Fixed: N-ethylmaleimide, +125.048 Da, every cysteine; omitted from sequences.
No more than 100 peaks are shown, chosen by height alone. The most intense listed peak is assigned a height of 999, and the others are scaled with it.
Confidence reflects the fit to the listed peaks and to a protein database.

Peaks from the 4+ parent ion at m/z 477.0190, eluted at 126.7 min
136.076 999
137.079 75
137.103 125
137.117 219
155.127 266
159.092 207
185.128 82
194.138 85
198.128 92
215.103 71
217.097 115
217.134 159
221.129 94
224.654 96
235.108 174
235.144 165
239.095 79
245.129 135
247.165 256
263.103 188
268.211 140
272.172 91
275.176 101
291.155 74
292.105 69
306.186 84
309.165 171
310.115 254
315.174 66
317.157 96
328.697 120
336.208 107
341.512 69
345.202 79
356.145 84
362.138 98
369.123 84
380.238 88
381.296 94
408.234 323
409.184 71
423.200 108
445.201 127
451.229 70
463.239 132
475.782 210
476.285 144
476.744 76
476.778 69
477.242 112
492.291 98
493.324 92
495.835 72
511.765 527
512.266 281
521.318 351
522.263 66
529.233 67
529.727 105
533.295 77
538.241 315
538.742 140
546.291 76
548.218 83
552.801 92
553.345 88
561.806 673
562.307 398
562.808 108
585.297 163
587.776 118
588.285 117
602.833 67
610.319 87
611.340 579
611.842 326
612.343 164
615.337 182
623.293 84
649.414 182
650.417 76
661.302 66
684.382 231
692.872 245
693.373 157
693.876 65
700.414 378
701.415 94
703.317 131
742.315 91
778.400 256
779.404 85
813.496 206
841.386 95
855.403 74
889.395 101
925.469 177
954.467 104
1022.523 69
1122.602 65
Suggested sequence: GK[Label:13C(6)15N(2)]DVLYVGDHIFGDILK[Label:13C(6)15N(2)]
Reliability: 99%
PTMs: a heavy SILAC label on K2 and a heavy SILAC label on K17
Calculated monoisotopic mass: 1904.0378 Da
Matched intensity: 47%
Backbone bonds with an ion: 13 of 16
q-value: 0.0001
Residues whose order the peaks leave open: G1-K2, D9-H10, G13-D14
Matched peaks:
| m/z | ion |
|---|---|
| 136.076 | imm Y |
| 137.079 | imm Y 13C |
| 137.117 | y1-H2O+ |
| 155.127 | y1+ |
| 194.138 | b2+ |
| 268.211 | y2+ |
| 291.155 | b3-H2O+ |
| 309.165 | b3+ |
| 310.115 | internal GDH |
| 380.238 | a4+ |
| 381.296 | y3+ |
| 408.234 | b4+ |
| 409.184 | internal VGDH |
| 423.200 | internal GDHI |
| 493.324 | a5+ |
| 521.318 | b5+ |
| 533.295 | y9++ |
| 552.801 | y10-H2O++ |
| 553.345 | y5+ |
| 561.806 | y10++ |
| 562.307 | y10++ 13C |
| 562.808 | y10++ 13C2 |
| 602.833 | y11-NH3++ |
| 611.340 | y11++ |
| 611.842 | y11++ 13C |
| 612.343 | y11++ 13C2 |
| 684.382 | b6+ |
| 692.872 | y12++ |
| 693.373 | y12++ 13C |
| 693.876 | y12++ 13C2 |
| 700.414 | y6+ |
| 701.415 | y6+ 13C |
| 813.496 | y7+ |
| 1122.602 | y10+ |

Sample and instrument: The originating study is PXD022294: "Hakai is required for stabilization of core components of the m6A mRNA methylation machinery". The sample comes from Drosophila melanogaster. Sample conditions: strain: S2R+; material: cells; silac mix: Hakai knockdown (heavy) vs lacZ control knockdown (light), forward. enzyme=trypsin. Instrument: Q Exactive Plus; fragmentation: HCD.